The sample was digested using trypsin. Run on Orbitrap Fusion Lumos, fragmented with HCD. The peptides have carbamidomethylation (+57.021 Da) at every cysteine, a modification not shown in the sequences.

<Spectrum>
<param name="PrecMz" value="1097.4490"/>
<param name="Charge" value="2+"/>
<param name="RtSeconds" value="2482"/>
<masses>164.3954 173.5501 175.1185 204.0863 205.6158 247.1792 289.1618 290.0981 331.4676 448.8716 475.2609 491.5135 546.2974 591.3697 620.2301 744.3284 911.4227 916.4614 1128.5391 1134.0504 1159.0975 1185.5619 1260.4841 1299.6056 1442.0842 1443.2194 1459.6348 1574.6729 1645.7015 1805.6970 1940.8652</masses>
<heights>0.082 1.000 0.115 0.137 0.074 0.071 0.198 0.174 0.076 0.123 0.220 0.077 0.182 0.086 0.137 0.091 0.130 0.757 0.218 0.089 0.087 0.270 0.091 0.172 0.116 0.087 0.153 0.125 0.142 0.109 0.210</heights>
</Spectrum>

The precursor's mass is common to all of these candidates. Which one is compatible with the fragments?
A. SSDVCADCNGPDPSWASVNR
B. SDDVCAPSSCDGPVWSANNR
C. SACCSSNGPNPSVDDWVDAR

Option A. Looking at matched b and y ions, we get 13 for A, 2 for B and 1 for C.

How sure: almost certain
Peaks accounted for: {"175.1185": "y_1", "289.1618": "y_2", "475.2609": "y_4", "546.2974": "y_5", "916.4614": "y_8", "1128.5391": "y_10", "1185.5619": "y_11", "1299.6056": "y_12", "1459.6348": "y_13", "1574.6729": "y_14", "1645.7015": "y_15", "290.0981": "b_3", "620.2301": "b_6"}